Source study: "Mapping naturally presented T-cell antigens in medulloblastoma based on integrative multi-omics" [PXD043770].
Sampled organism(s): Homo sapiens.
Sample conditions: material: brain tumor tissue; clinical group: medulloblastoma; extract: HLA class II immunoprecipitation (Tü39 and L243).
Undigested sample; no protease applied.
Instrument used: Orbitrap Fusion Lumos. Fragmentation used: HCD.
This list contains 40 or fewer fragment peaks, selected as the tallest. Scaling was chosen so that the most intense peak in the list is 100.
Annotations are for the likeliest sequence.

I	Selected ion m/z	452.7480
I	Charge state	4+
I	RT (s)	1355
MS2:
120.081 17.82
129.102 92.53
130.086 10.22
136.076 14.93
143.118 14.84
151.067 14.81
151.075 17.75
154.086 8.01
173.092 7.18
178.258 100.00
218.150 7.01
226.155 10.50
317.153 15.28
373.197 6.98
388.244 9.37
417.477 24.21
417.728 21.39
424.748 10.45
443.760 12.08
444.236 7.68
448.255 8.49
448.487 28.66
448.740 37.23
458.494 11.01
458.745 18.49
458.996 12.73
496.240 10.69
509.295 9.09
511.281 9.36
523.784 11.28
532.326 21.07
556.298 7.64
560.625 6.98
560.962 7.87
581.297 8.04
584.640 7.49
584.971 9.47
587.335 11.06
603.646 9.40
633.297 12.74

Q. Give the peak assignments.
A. 218.150 y_2; 496.240 y_4; 633.297 y_5; 317.153 y_5^2; 523.784 y_9^2; 581.297 y_10^2; 560.625 y_14^3; 129.102 b_2^2; 373.197 b_6-NH3^2; 458.745 b_8-H2O^2; 448.487 p-NH3^4; 120.081 imm. F; 136.076 imm. Y; 448.740 p-NH3^4 13C; 560.962 y_14^3 13C

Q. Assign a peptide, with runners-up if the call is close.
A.
1. KKKDFDTALKHYDKA | 0.99